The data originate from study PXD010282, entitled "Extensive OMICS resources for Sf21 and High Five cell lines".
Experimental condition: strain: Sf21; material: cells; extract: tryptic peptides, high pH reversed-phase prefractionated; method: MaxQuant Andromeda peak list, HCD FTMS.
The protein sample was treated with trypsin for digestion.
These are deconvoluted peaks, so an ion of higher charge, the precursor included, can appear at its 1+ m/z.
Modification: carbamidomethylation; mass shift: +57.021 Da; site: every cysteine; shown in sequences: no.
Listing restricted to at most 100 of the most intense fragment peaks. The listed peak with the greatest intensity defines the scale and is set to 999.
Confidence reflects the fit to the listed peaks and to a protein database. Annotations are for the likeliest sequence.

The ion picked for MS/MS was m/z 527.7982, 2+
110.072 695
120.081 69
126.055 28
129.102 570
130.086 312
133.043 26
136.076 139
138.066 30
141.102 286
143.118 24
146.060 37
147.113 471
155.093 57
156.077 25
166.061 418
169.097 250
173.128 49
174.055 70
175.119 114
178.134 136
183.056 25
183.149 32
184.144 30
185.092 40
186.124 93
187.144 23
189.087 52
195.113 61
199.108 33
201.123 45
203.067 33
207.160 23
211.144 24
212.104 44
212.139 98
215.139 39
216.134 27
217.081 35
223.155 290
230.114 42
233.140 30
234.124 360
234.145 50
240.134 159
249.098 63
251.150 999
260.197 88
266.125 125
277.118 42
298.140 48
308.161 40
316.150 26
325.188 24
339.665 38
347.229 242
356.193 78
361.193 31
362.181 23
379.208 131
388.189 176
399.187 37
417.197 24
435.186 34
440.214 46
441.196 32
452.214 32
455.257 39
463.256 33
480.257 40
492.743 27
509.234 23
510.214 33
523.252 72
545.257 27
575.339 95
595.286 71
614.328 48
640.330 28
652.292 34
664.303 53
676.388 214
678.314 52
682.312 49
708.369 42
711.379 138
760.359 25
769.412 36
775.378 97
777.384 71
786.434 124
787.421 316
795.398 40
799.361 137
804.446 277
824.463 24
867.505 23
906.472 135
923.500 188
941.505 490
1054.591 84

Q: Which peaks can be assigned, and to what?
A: 147.113 (y(1) +K); 260.197 (y(2) +L); 347.229 (y(3) +S); 575.339 (y(5) +ID); 676.388 (y(6) +T); 804.446 (y(7) +Q); 941.505 (y(8) +H); 251.150 (b(2) +LH); 379.208 (b(3) +Q); 480.257 (b(4) +T); 708.369 (b(6) +ID); 795.398 (b(7) +S); 129.102 (y(1)-H2O); 130.086 (y(1)-NH3); 786.434 (y(7)-H2O); 787.421 (y(7)-NH3); 923.500 (y(8)-H2O); 233.140 (b(2)-H2O); 362.181 (b(3)-NH3); 777.384 (b(7)-H2O); 223.155 (a(2)); 1054.591 (precursor); 173.128 (int. SL-CO); 187.144 (int. TI-CO); 201.123 (int. SL); 203.067 (int. DS); 212.104 (int. QT-H2O); 215.139 (int. TI); 230.114 (int. QT); 266.125 (int. HQ); 298.140 (int. IDS-H2O); 316.150 (int. IDS); 417.197 (int. TIDS); 110.072 (imm(H))

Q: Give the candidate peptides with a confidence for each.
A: LHQTIDSLK, almost certain, 99%

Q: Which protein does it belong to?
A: LOW QUALITY PROTEIN: uncharacterized protein LOC118276701 (LOC118276701, A0A9R0DZ94, Spodoptera frugiperda), residues 982 to 990 (not unique: other genes encoding it, 1).